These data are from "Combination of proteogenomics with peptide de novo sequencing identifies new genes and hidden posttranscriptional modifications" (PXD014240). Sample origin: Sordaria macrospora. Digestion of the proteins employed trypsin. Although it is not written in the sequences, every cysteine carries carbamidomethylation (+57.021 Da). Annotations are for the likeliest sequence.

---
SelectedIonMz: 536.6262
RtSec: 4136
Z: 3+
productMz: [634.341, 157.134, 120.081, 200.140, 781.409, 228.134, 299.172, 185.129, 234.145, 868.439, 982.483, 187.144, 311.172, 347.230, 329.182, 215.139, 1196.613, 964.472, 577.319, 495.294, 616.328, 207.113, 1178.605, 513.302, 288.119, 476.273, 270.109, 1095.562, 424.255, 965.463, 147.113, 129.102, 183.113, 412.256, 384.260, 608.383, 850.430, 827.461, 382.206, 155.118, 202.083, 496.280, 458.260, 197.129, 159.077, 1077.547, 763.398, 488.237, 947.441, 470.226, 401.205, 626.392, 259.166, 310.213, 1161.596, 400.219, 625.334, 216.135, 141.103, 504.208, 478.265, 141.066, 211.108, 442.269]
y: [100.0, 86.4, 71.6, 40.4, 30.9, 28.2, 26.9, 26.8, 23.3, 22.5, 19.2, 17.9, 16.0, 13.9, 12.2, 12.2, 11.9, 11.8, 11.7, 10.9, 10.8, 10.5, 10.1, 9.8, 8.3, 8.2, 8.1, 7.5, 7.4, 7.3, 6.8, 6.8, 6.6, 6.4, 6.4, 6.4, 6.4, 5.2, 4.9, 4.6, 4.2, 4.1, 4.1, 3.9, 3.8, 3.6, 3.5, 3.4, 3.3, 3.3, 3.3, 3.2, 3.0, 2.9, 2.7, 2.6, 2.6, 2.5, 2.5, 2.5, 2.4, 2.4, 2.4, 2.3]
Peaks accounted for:
120.081,imm. F
129.102,y1-H2O
141.066,internal-GT-H2O
147.113,y1
157.134,a2
159.077,internal-GT
185.129,b2
187.144,internal-IT-CO
197.129,internal-IT-H2O
200.140,internal-IN-CO
202.083,internal-NS
215.139,internal-IT
216.135,y2-H2O
228.134,internal-IN
234.145,y2
270.109,internal-GTE-H2O
288.119,internal-GTE
299.172,b3
311.172,internal-NIT-H2O
329.182,internal-NIT
347.230,y3
382.206,y7-H2O++
384.260,a4
401.205,internal-GTEL
412.256,b4
442.269,internal-INIT
458.260,y4-H2O
476.273,y4
495.294,b5-H2O
496.280,b5-NH3
513.302,b5
577.319,y5
608.383,b6-H2O
616.328,y6-H2O
626.392,b6
634.341,y6
763.398,y7-H2O
781.409,y7
827.461,b8
850.430,y8-H2O
868.439,y8
964.472,y9-H2O
965.463,y9-NH3
982.483,y9
1077.547,y10-H2O
1095.562,y10
1178.605,y11-H2O
1196.613,y11
Proposed sequence: AINITLNSFGTELSK (99%)
Modifications: none; Molecular formula: C71H118N18O24; Calculated monoisotopic mass: 1606.8566 Da; Error: +0.1 ppm; Explained intensity: 92%; Protein: V-type proton ATPase subunit (SMACR_08273, A0A8S8ZSC8); Position in protein: 220-234; Taxon: Sordaria macrospora; Measured neutral mass: 1606.857 Da